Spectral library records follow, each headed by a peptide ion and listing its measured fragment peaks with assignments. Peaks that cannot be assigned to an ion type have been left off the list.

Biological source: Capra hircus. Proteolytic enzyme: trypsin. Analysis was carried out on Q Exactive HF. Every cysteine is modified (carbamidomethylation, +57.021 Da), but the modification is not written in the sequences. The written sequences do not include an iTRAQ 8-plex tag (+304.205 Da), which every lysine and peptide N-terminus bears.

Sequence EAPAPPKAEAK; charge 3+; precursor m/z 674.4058
"406.257","9" = a1+
"434.251","100" = b1+
"451.316","15" = y1+
"477.293","11" = a2+
"487.278","7" = b2-H2O+
"505.289","71" = b2+
"522.352","21" = y2+
"602.348","12" = b3+
"626.397","7" = y6++
"627.413","5" = PPK internal
"633.381","7" = y3-H2O+
"651.391","11" = y3+
"722.428","16" = y4+
"758.970","7" = y9++
"898.529","4" = PPKAEA internal
"1251.776","5" = y6+
"1348.834","10" = y7+
Estimated confidence: 0.99

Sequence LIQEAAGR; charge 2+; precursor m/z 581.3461
"101.071","32" = immonium Q
"102.055","31" = immonium E
"112.087","24" = immonium R-NH3
"158.093","35" = y1-NH3+
"175.119","100" = y1+
"215.116","28" = y2-NH3+
"305.208","78" = whole tag
"374.215","54" = y4+
"418.293","88" = b1+
"503.259","19" = y5+
"531.375","20" = b2+
"614.289","19" = y6-NH3+
"631.310","45" = y6+
"744.396","76" = y7+
Estimated confidence: 0.98

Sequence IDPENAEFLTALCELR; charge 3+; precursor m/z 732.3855
"102.055","11" = immonium E
"175.119","12" = y1+
"199.108","6" = PE-CO internal
"201.087","3" = AE internal
"227.103","15" = PE internal
"233.165","6" = FL-CO internal
"261.162","3" = FL internal
"288.204","10" = y2+
"341.147","7" = PEN internal
"390.297","12" = a1+
"403.164","3" = LCE internal
"418.293","100" = b1+
"516.244","3" = LCEL internal
"533.319","52" = b2+
"577.270","9" = y4+
"690.364","11" = y5+
"759.417","11" = b4+
"761.406","11" = y6+
"862.443","19" = y7+
"873.446","8" = b5+
"944.506","4" = b6+
"975.529","7" = y8+
"1073.538","14" = b7+
"1122.611","5" = y9+
Estimated confidence: 0.90

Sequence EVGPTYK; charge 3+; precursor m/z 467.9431
"102.055","8" = immonium E
"136.076","61" = immonium Y
"305.210","16" = whole tag
"406.256","15" = a1+
"434.252","100" = b1+
"451.315","51" = y1+
"505.324","9" = a2+
"533.321","19" = b2+
"572.333","6" = b3-H2O+
"590.342","40" = b3+
"614.380","26" = y2+
"715.427","10" = y3+
Estimated confidence: 0.98

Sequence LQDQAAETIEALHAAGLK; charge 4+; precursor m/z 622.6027
"101.071","40" = immonium Q
"102.055","18" = immonium E
"110.071","62" = immonium H
"284.125","8" = AET-H2O internal
"302.135","8" = AET internal
"390.300","10" = a1+
"418.293","100" = b1+
"450.781","29" = y6++
"451.316","55" = y1+
"546.351","49" = b2+
"564.407","13" = y2+
"607.366","8" = y9++
"661.382","42" = b3+
"692.456","42" = y4+
"763.493","46" = y5+
"789.438","39" = b4+
"860.462","22" = b5+
"900.558","26" = y6+
"931.522","12" = b6+
Estimated confidence: 0.99

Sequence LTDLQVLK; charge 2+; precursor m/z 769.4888
"101.071","11" = immonium Q
"305.208","39" = whole tag
"330.165","8" = TDL internal
"341.217","7" = LQV internal
"390.298","12" = a1+
"418.293","73" = b1+
"451.314","57" = y1+
"501.330","7" = b2-H2O+
"519.340","18" = b2+
"564.397","36" = y2+
"634.368","100" = b3+
"663.465","17" = y3+
"747.450","40" = b4+
"774.496","7" = y4-NH3+
"847.509","10" = a5+
"875.513","63" = b5+
"946.579","10" = a6+
"974.573","33" = b6+
"1019.627","8" = y6+
"1087.657","9" = b7+
Estimated confidence: 0.99